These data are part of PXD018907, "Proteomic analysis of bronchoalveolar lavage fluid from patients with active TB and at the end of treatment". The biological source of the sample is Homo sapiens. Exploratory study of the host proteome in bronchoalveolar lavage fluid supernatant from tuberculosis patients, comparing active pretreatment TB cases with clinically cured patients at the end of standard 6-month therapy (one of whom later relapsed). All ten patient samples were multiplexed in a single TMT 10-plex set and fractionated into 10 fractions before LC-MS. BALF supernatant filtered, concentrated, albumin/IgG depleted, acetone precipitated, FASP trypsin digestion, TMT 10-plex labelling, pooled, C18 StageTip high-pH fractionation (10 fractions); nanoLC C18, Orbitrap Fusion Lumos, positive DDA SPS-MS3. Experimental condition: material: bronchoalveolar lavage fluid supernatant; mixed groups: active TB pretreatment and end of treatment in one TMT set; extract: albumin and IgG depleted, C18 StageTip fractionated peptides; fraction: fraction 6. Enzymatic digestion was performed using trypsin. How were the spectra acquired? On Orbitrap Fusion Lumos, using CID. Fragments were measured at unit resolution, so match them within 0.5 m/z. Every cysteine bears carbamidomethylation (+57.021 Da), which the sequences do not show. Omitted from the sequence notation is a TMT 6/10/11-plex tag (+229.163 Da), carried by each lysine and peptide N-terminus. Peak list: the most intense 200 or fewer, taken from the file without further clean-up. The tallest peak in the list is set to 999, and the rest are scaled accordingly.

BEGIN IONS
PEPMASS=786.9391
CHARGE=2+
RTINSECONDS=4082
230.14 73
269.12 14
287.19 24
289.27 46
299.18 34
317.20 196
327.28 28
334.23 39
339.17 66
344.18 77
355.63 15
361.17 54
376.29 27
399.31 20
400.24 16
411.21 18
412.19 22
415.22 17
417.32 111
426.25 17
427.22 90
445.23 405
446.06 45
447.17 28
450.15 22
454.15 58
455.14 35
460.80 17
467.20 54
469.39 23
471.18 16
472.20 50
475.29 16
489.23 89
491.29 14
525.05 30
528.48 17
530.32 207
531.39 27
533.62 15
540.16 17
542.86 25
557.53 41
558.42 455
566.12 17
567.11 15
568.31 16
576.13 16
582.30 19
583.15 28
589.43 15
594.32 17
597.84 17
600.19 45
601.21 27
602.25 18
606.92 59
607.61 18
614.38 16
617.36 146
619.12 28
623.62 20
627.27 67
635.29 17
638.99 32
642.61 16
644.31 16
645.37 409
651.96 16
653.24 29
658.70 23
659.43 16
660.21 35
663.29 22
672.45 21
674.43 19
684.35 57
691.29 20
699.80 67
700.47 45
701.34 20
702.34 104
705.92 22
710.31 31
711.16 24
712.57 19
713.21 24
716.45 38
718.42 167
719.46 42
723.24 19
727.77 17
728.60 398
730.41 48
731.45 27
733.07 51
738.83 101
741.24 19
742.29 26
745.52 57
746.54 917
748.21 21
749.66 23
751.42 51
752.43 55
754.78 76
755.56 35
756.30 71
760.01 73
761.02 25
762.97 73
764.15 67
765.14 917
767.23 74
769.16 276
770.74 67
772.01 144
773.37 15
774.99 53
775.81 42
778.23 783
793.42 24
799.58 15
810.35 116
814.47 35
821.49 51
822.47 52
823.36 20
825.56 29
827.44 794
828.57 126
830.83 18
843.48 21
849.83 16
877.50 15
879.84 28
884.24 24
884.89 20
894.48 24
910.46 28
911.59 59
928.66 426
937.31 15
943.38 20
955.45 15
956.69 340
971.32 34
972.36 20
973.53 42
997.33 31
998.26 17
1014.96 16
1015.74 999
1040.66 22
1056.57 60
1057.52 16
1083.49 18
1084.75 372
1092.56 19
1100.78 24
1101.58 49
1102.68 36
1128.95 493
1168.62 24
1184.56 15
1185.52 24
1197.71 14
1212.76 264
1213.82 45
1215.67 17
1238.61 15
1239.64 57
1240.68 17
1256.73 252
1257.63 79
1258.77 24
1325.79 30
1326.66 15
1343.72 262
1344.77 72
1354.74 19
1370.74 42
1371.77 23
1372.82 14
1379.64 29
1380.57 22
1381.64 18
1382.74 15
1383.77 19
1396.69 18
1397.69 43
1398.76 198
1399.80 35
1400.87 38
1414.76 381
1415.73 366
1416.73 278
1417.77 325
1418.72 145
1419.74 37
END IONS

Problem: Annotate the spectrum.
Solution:
  1015.74 y8
  746.54 b5
  827.44 y6
  778.23 prec-H2O++
  1128.95 y9
  558.42 b3
  928.66 y7
  645.37 b4
  445.23 b2
  1084.75 b8
  956.69 b7
  1212.76 b9
  1256.73 y10
  530.32 a3
  1398.76 b10
  317.20 b1
  718.42 a5
  617.36 y4
  828.57 y6 isotope
  417.32 a2
  427.22 b2-H2O
  489.23 y3
  1257.63 y10 isotope
  911.59 y7-NH3
  361.17 y2
  730.41 y5
  289.27 a1
  446.06 b2 isotope
  1213.82 b9 isotope
  1399.80 b10 isotope
  825.56 b6-H2O
  731.45 y5 isotope
  843.48 b6

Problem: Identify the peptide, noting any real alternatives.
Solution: SQLSTPLQQWR (confidence 0.99)

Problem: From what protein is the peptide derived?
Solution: Immunoglobulin delta heavy chain (P0DOX3), residues 197 to 207; number of other genes with the same peptide: 1.

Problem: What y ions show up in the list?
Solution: y2, y3, y4, y5, y6, y7, y8, y9 and y10.

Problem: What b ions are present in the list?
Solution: b1, b2, b3, b4, b5, b6, b7, b8, b9 and b10.